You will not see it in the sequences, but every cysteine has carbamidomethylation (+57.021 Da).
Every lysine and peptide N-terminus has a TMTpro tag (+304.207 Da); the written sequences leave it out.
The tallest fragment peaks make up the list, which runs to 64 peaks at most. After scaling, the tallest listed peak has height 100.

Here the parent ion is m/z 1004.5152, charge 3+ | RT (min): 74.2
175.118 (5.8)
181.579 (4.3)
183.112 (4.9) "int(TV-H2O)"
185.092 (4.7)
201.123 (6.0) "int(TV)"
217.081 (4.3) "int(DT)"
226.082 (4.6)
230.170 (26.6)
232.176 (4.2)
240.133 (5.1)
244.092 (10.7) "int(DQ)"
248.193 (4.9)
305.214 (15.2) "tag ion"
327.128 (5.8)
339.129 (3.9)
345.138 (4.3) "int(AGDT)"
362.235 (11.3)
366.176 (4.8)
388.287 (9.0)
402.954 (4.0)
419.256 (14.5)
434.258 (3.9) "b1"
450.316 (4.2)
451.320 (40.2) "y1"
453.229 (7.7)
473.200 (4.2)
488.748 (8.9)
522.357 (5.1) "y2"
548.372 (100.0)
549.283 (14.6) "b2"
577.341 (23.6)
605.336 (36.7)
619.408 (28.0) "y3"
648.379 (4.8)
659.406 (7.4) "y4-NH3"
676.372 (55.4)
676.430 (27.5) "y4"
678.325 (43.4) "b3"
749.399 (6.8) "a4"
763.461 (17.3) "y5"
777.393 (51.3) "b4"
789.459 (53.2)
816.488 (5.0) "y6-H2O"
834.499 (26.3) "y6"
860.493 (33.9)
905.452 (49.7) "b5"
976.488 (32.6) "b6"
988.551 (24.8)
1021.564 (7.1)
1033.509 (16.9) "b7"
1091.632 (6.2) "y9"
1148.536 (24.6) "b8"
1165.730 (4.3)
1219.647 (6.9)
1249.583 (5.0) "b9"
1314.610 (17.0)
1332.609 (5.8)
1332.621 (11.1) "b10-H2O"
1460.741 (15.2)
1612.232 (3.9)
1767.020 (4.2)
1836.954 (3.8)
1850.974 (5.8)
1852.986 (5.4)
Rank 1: EDEVQAGDTTVEDQVGTVASGPAK
Est. probability: 0.99
Theoretical neutral mass: 3010.5228 Da
Mass error: +0.3 ppm
Bond coverage: 16 of 23
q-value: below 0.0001
Stretches of unproven order: T10-V15, G16-V18

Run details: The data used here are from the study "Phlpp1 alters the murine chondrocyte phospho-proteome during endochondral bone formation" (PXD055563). Organism of origin: Mus musculus. Conditions of this sample: material: chondrocytes; extract: total protein (unenriched); fraction: 09. Digestion was done with trypsin. Instrument for these spectra: Orbitrap Fusion Lumos.